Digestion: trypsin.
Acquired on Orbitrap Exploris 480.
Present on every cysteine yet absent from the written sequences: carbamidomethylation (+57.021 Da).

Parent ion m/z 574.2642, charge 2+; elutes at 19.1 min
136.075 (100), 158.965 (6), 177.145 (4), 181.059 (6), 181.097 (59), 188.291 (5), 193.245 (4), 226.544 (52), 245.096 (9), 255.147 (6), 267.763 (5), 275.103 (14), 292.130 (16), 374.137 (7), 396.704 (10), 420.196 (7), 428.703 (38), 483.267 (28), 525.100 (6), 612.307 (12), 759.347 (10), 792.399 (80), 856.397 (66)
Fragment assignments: Imm-Y (136.075), y7-64 (792.399), y7 (856.397), y7^2+ (428.703), y4 (483.267), b2 (292.130), b2-17 (275.103), y5 (612.307), y7-64^2+ (396.704), y6 (759.347), int PM[+15.9949] (245.096), int PM[+15.9949]E (374.137), y7-17^2+ (420.196), y2-17 (255.147)
ID: YQPM[+15.9949]EPNPR, near certain
Modified residues: oxidation on M4
Molecular formula: C49H74N14O16S
Calculated monoisotopic mass: 1146.5128 Da
Precursor error: +0.9 ppm
Cleavages seen: 4 of 8
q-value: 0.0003
Neutral mass: 1146.514 Da